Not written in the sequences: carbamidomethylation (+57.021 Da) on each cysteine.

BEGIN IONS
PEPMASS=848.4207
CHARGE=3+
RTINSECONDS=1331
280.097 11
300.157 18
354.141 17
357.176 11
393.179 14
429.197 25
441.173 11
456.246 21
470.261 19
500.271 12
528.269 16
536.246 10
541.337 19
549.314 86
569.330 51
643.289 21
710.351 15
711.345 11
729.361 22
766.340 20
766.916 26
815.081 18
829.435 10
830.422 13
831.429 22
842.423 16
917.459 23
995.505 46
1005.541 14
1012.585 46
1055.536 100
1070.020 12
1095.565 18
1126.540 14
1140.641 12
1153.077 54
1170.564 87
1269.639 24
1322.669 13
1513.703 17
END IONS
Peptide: THDSIGVGEDGPTHQPVEQLASLR
Assignment confidence: 90%
Modified residues: none
Chemical formula: C107H171N33O39
Precursor error: -0.4 ppm
Backbone bonds with an ion: 8 of 23
Observed mass: 2542.240 Da
Residues the ladder does not order: T1-H2, G6-V7, G8-D10, G11-H14, P16-R24
Ions assigned:
1012.585 y9
1140.641 y10 +Q
766.916 y14++
917.459 y17++ +GED
995.505 y19++ +GV
1095.565 y21++ +SI
1153.077 y22++ +D
354.141 b3 +THD
441.173 b4 +S
710.351 b7 +IGV
766.340 b15++
536.246 b5-H2O
842.423 parent-H2O+++
357.176 internal VEQ
470.261 internal VEQL

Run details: Taxonomy: Myxococcus xanthus DK 1622. Sample details: strain: DK1622 background; material: cells. Protease: trypsin. For these measurements the instrument was Orbitrap Exploris 480 and fragmentation was done by HCD.